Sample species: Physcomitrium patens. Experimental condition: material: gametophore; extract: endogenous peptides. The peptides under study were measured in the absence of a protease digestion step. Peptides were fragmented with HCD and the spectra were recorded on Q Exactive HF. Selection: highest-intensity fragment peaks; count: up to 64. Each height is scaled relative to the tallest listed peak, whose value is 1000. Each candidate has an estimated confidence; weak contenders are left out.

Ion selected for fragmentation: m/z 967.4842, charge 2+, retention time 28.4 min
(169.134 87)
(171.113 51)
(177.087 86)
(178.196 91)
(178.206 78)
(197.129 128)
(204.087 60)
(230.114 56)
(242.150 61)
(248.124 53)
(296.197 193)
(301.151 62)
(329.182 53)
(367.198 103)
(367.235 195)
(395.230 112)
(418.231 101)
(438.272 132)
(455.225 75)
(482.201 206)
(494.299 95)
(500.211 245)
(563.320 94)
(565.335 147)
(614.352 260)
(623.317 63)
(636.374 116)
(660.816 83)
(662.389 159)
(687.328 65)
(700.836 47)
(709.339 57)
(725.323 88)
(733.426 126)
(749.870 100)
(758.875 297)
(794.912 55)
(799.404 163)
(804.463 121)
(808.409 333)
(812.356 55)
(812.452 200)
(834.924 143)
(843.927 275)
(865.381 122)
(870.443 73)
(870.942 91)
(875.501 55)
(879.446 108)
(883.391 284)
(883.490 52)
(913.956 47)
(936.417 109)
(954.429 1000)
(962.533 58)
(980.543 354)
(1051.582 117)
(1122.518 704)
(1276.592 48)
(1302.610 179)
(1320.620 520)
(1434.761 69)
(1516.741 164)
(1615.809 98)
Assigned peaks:
b10	954.429
b12	1122.518
b14	1320.620
y11	980.543
b17²⁺	808.409
b16²⁺	758.875
b9	883.391
b18²⁺	843.927
y7	614.352
b5	500.211
b5-H2O	482.201
y9	812.452
internal PVVA	367.235
internal PVV	296.197
b14-H2O	1302.610
b16	1516.741
b17-H2O²⁺	799.404
internal PTPVVA	565.335
b18-H2O²⁺	834.924
internal PVVAA	438.272
internal PV	197.129
b9-H2O	865.381
y12	1051.582
internal PTPV	395.230
b10-H2O	936.417
b19²⁺	879.446
internal PAPT	367.198
y5	418.231
b16-H2O²⁺	749.870
b17	1615.809
internal PTPVV	494.299
internal PAPTPV	563.320
b19-H2O²⁺ 13C	870.942
b7	725.323
internal PV-CO	169.134
y2	177.087
b14²⁺	660.816
internal PQSAA	455.225
b19-H2O²⁺	870.443
y16	1434.761
y4-H2O	301.151
internal VAA	242.150
y11-H2O	962.533
b15²⁺	709.339
y3-H2O	230.114
b8	812.356
y3	248.124
internal VAAS	329.182
y10	883.490
internal VA	171.113
b20-H2O²⁺	913.956
Matches:
1. SSHSTPQSAAPAPTPVVAASA [near certain, 99%]
Mods: none
Monoisotopic mass: 1932.9541 Da
Explained intensity: 89%
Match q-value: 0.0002
Species: Physcomitrium patens